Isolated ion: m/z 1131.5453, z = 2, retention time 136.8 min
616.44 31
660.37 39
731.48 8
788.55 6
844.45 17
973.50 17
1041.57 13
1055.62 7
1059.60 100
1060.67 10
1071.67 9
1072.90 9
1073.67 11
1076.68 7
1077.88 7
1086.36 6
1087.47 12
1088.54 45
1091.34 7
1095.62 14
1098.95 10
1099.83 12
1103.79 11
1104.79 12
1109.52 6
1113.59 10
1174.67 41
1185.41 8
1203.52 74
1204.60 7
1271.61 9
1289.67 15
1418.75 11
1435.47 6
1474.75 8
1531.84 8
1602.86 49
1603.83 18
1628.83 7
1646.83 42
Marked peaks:
| m/z | ion |
|---|---|
| 616.44 | y5 |
| 788.55 | y7 +GD |
| 1059.60 | y10 +GTL |
| 1174.67 | y11 +D |
| 1289.67 | y12 +D |
| 1418.75 | y13 +E |
| 1531.84 | y14 +L |
| 1602.86 | y15 +A |
| 660.37 | b4 |
| 844.45 | b6 +AL |
| 973.50 | b7 +E |
| 1088.54 | b8 +D |
| 1203.52 | b9 +D |
| 1474.75 | b12 +GTL |
| 1646.83 | b14 +GD |
| 1041.57 | y10-18 |
| 1271.61 | y12-18 |
| 1628.83 | b14-18 |
| 731.48 | y6 or b5 |
| 1060.67 | y10 M+1 |
| 1204.60 | b9 M+1 |
| 1603.83 | y15 M+1 |
Proposed peptide: [TMT6plex]-EEGDALEDDGTLGDIQVTR [0.99]
Elemental formula: C90[13C]4H153N24[15N]O39; Calculated mass: 2261.0862 Da; Explained intensity: 78%; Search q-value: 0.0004; Organism: Mus musculus; Measured neutral mass: 2261.076 Da

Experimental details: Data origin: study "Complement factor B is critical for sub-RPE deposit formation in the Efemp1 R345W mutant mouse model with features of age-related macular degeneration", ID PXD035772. Origin (species): Mus musculus. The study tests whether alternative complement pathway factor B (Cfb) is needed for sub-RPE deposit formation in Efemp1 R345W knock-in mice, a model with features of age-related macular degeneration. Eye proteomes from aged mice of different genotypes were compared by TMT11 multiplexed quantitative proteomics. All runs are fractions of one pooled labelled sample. The proteins had been digested by trypsin. The peptide ions were fragmented by CID; the mass spectrometer was Orbitrap Fusion Lumos. The fragment scans are low resolution (about ±0.5 m/z).